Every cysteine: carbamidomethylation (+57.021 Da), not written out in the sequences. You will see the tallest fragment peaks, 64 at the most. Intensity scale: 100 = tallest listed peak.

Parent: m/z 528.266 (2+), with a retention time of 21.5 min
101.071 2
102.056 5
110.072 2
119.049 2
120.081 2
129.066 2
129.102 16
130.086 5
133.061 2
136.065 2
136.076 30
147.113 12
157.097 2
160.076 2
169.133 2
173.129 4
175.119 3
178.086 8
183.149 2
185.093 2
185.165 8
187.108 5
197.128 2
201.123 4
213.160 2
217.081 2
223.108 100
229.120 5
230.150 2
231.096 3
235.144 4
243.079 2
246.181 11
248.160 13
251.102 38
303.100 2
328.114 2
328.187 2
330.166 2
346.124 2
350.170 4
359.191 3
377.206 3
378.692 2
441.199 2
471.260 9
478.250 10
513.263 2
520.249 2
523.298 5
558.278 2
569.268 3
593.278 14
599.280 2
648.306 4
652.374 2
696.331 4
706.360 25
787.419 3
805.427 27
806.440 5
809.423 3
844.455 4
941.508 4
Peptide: SYVIDTETK
Posterior probability: 99%
Monoisotopic mass: 1054.5183 Da
Intensity explained: 75%
Cleavages seen: 7 of 8
Neutral mass: 1054.517 Da
Peptide ends: one end was not made by the enzyme
Marked peaks: a2 223.108; b2 251.102; imm(Y) 136.076; y7 805.427; y6 706.360; y1-H2O 129.102; y5 593.278; y2 248.160; y1 147.113; y4 478.250; VI-CO internal 185.165; ID internal 229.120; y1-NH3 130.086; imm(E) 102.056; b3 350.170; ID-CO internal 201.123; y7-H2O 787.419; y3-H2O 359.191; y3 377.206; TE internal 231.096; DTE-H2O internal 328.114; VI internal 213.160; y2-H2O 230.150; VID internal 328.187; DTE internal 346.124; DT internal 217.081; IDT internal 330.166

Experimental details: Proteolysis: trypsin. Instrument: Q Exactive HF, HCD.